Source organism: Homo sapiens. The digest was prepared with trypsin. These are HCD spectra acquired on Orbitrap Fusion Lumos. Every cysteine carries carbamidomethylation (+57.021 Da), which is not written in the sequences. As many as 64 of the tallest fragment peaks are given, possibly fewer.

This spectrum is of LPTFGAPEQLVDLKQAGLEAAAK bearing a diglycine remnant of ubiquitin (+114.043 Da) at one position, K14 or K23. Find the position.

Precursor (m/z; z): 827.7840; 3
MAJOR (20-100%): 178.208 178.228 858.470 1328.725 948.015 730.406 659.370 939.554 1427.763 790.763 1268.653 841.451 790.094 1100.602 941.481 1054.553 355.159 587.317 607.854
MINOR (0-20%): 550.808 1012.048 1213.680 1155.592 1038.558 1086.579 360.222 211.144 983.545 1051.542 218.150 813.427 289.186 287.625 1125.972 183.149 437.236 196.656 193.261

The peptide is LPTFGAPEQLVDLK(+114.04)QAGLEAAAK; the site is K14. It is K14, and not K23, that fits y7+ at 659.370, y8+ at 730.406 and y9+ at 858.470.

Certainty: 0.99
Annotation: 218.150 is y2+, 289.186 is y3+, 360.222 is y4+, 659.370 is y7+, 730.406 is y8+, 858.470 is y9+, 1100.602 is y10+, 550.808 is y10++, 1213.680 is y11+, 1328.725 is y12+, 1427.763 is y13+, 948.015 is y17++, 983.545 is y18++, 1012.048 is y19++, 211.144 is b2+, 587.317 is b6+, 813.427 is b8+, 941.481 is b9+, 1054.553 is b10+, 1268.653 is b12+, 841.451 is y9-NH3+, 183.149 is a2+, 355.159 is PEQ internal